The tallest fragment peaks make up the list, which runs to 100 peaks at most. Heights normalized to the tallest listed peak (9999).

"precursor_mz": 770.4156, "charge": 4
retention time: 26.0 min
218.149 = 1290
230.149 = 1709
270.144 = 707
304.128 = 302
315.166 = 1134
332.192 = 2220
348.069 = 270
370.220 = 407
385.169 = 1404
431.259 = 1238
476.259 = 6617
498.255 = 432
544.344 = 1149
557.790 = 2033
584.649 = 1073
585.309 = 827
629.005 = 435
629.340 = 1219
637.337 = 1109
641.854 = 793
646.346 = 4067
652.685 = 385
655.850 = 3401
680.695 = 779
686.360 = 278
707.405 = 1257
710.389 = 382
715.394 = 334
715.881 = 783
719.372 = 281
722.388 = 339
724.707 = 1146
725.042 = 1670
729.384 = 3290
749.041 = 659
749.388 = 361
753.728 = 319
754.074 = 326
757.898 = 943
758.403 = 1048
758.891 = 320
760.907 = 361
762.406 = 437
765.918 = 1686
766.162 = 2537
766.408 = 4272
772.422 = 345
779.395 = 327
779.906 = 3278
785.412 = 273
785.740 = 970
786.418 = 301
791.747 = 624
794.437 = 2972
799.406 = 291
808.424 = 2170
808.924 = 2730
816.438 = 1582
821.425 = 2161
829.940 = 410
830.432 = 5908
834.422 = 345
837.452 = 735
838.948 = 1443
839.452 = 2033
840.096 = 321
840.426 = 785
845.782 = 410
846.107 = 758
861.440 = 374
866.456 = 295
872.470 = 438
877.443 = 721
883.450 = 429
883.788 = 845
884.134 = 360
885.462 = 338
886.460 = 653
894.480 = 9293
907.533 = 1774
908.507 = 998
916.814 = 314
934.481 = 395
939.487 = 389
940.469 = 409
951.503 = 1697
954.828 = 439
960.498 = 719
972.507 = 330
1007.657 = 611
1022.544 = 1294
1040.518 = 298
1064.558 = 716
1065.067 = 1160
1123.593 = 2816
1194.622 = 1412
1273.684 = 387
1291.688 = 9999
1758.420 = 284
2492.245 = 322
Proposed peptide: RAQVAGRPDYPVFTTKPATDLSYLVNAK, high
Precursor mass error: +1.1 ppm
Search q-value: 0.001
Protein match: Bifunctional protein PutA (putA, A0A0H3C5Q1)
Protein positions: 352-379
Precursor neutral mass: 3077.633 Da
Order not fixed by the main ion series: R1-R7, P8-D9, P11-V12, A27-K28
Labelled peaks: 1291.688 y12 | 894.480 b16²⁺ | 476.259 b9²⁺ | 830.432 b15²⁺ | 766.408 precursor-NH3⁴⁺ M+1 | 646.346 y12²⁺ | 655.850 b12²⁺ | 729.384 b13²⁺ | 779.906 b14²⁺ | 794.437 y7 | 1123.593 y10 | 766.162 precursor-NH3⁴⁺ | 332.192 y3 | 821.425 b15-H2O²⁺ | 557.790 b10²⁺ | 907.533 y8 | 230.149 internal TK | 951.503 b9 | 765.918 precursor-H2O⁴⁺ | 725.042 b20³⁺ M+1 | 1194.622 y11 | 385.169 internal PATD | 1022.544 y9 | 218.149 y2 | 707.405 y6 | 431.259 y4 | 1065.067 y19²⁺ M+1 | 544.344 y5 | 724.707 b20³⁺ | 315.166 y3-NH3 | 637.337 y12-H2O²⁺ | 1064.558 y19²⁺ | 270.144 internal PAT | 762.406 b21³⁺ | 629.005 b17³⁺ | 498.255 internal PATDL | 370.220 b7²⁺ | 934.481 b9-NH3 | 1273.684 y12-H2O | 652.685 b18³⁺ | 710.389 y13²⁺ | 760.907 y14²⁺ | 885.462 b16-H2O²⁺ | 686.360 b19³⁺

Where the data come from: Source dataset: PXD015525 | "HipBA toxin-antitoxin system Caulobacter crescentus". Sample species: Caulobacter vibrioides NA1000. The study examines three hipBA toxin-antitoxin modules in Caulobacter crescentus and their role in antibiotic persistence and phosphorylation of aminoacyl-tRNA synthetases. These runs are an initial phosphoproteome of unstressed wild-type NA1000 in exponential growth, analysed as strong cation exchange fractions enriched for phosphopeptides. Experimental condition: strain: NA1000; material: cells; genotype: wild type; time: exponential phase; medium: PYE; extract: SCX fraction, IMAC phosphopeptide enrichment. For digestion, trypsin was used. Acquisition: HCD on Q Exactive.